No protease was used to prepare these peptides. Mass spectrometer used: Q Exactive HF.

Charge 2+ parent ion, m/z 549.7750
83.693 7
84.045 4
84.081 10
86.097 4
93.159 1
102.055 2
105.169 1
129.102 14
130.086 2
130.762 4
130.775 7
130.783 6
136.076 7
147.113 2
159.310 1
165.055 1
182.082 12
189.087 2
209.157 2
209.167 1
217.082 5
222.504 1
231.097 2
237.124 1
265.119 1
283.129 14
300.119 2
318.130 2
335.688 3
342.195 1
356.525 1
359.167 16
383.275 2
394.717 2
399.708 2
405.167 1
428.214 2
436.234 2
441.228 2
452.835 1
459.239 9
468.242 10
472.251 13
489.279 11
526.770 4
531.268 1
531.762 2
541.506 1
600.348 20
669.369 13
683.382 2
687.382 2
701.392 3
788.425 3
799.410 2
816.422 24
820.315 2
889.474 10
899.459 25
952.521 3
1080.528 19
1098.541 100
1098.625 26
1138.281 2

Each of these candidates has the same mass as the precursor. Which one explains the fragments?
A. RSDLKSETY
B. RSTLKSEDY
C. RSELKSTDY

Candidate A. b and y ions matched to peaks: 9 for A, 3 for B and 4 for C.

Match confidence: very high
Ions assigned: 1098.54 p, 899.46 b8-H2O, 816.42 b7, 600.35 b5, 359.17 b3, 283.13 y2, 472.25 b4, 669.37 b6-H2O, 182.08 y1, 84.08 K-NH3 immonium, 459.24 b8++, 136.08 Y immonium, 84.05 E-H2O immonium, 86.10 L/I immonium, 788.43 a7, 687.38 b6, 318.13 SET internal, 102.06 E immonium, 399.71 b7-H2O++, 428.21 y7++, 300.12 SET-H2O internal, 265.12 y2-H2O